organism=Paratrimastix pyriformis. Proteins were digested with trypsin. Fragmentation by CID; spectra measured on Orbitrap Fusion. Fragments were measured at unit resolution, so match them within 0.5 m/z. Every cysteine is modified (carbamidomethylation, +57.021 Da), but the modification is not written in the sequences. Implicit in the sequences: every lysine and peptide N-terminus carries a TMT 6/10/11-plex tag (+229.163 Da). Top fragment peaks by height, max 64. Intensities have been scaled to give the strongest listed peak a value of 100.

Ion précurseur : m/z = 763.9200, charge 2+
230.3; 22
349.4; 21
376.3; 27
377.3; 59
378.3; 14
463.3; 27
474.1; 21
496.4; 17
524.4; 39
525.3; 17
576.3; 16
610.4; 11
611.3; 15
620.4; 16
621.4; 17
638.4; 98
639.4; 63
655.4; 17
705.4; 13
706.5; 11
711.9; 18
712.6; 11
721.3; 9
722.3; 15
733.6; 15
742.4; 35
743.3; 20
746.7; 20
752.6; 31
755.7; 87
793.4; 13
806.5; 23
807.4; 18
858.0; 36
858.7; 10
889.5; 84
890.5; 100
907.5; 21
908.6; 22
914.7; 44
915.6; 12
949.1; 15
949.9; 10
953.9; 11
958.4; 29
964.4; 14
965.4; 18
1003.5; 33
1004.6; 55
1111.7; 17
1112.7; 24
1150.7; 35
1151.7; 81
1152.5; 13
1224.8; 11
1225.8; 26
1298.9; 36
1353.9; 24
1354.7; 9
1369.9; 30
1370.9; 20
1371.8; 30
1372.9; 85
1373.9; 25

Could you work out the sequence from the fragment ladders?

Precursor (2+) at m/z 763.9200: neutral mass 1525.825 Da.

y series (read from the C-terminus; start 19.018, water plus a proton):
y(n) 721.3: +702.3 = residues not identified by this step
y(n) 889.5: +168.2 = possibly A + P (order not shown)
y(n) 1003.5: +114.0 = N
y(n) 1150.7: +147.2 = F
Between the last y ion and the whole peptide (MH+): 376.1 = F with the terminal +229.16

b series (read from the N-terminus; start 1.007, a proton):
b1 377.3: +376.3 = F with the terminal +229.16
b2 524.4: +147.1 = F
b3 638.4: +114.0 = N
b5 806.5: +168.1 = possibly A + P (order not shown)
b6 907.5: +101.0 = T
b7 964.4: +56.9 = G
b8 1111.7: +147.3 = F
b9 1224.8: +113.1 = L/I
Going from the last b ion to the whole peptide (MH+ minus water): 284.0 = possibly F + H, or H + M(+15.99), or Q + R (order not shown)

These singly charged ions give only part of the sequence: FFN<gap 168.1>TGFL<gap 284.0>. L stands for leucine or isoleucine, which have the same mass.

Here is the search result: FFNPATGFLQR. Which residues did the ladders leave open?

168.1 Da is PA, whose residues add up to 168.090.
284.0 Da is QR, whose residues add up to 284.160.
The peptide's calculated mass is 1525.824 Da.

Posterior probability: 99%
Annotated peaks: 890.5 b_6-17, 638.4 b_3, 889.5 y_8, 377.3 b_1, 524.4 b_2, 1150.7 y_10, 1003.5 y_9, 806.5 b_5, 349.4 a_1, 907.5 b_6, 496.4 a_2, 525.3 b_2 iso1, 621.4 b_3-17, 1111.7 b_8, 620.4 y_5 or b_3-18, 378.3 b_1 iso1, 964.4 b_7, 1224.8 b_9, 610.4 a_3, 721.3 y_6